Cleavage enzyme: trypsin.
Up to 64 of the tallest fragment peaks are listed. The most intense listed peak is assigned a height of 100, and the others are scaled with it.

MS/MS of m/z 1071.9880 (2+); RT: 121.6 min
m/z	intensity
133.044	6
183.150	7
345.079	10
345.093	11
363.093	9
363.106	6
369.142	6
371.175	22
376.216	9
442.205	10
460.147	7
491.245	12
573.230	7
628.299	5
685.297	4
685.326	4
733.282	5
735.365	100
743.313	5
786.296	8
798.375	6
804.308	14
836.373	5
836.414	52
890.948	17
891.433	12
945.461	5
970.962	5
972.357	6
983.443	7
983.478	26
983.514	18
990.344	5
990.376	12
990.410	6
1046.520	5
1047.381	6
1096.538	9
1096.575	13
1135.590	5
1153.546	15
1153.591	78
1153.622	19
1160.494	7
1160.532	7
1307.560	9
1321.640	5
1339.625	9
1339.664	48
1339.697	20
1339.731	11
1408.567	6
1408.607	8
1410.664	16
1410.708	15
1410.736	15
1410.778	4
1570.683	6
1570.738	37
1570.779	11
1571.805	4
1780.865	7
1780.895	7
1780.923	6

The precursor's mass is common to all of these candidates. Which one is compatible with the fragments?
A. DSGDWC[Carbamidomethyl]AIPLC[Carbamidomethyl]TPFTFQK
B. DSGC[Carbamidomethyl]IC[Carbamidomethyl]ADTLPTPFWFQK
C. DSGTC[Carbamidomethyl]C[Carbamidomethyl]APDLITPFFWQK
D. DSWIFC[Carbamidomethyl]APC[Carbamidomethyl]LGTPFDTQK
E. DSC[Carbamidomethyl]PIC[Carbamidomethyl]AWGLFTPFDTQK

Choose E, DSC[Carbamidomethyl]PIC[Carbamidomethyl]AWGLFTPFDTQK.

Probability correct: 99%
Assigned peaks:
  133.044 Imm-C(cam)
  363.093 b3
  371.175 int(C[Carbamidomethyl]PI)
  376.216 y3
  460.147 b4
  491.245 y4
  573.230 b5
  735.365 y6
  786.296 b7-H2O
  804.308 b7
  836.414 y7
  890.948 y15^2+
  970.962 y16^2+
  972.357 b8-H2O
  983.478 y8
  990.376 b8
  1096.575 y9
  1135.590 y10-H2O
  1153.591 y10
  1160.494 b10
  1307.560 b11
  1321.640 y11-H2O
  1339.664 y11
  1408.607 b12
  1410.708 y12
  1570.738 y13
  1780.865 y15